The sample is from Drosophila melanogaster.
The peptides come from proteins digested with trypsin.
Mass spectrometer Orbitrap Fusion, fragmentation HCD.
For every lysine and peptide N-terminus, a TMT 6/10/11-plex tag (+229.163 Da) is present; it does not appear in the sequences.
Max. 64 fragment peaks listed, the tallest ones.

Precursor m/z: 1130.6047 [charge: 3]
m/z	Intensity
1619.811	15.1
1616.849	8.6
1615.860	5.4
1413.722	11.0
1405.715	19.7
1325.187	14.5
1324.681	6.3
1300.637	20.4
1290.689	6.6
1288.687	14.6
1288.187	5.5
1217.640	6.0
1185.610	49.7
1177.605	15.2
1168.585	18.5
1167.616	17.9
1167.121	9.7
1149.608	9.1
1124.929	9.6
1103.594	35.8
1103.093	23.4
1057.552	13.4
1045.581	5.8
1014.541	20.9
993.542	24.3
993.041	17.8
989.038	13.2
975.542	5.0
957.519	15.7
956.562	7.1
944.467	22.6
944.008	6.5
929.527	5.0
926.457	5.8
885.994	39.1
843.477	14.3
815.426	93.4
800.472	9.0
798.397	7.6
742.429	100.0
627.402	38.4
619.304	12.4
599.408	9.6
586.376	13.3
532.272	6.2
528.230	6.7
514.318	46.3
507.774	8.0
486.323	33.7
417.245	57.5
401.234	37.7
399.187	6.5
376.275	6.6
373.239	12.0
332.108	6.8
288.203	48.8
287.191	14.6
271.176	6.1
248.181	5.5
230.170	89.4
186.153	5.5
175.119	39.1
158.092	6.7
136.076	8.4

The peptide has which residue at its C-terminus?
R = arginine.

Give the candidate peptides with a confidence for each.
GNLLDTNGYLDVDKIDQIEPVSDELR (0.99)

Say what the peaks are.
mz,ion
175.12,y1 +R
288.20,y2 +L
417.25,y3 +E
532.27,y4 +D
619.30,y5 +S
815.43,y7 +PV
944.47,y8 +E
1057.55,y9 +I
1185.61,y10 +Q
1300.64,y11 +D
1413.72,y12 +I
885.99,y13^2 +K
993.04,y15^2 +VD
1324.68,y21^2
287.19,b1 +G
401.23,b2 +N
514.32,b3 +L
627.40,b4 +L
742.43,b5 +D
843.48,b6 +T
957.52,b7 +N
1014.54,b8 +G
1177.61,b9 +Y
1290.69,b10 +L
1405.72,b11 +D
1619.81,b13 +VD
989.04,b14^2 +K
1045.58,b15^2 +I
1103.09,b16^2 +D
1167.12,b17^2 +Q
1288.19,b19^2 +IE
158.09,y1-NH3
271.18,y2-NH3
798.40,y7-NH3
926.46,y8-H2O
1168.59,y10-NH3
373.24,a2
486.32,a3
599.41,a4
929.53,a7
1149.61,a9
1124.93,p-NH3^3
332.11,SDE internal
399.19,PVSD internal
528.23,PVSDE internal
586.38,DKI internal
136.08,imm(Y)
230.17,whole tag
993.54,y15^2 13C
1103.59,b16^2 13C
1167.62,b17^2 13C
1288.69,b19^2 13C
1325.19,y21^2 13C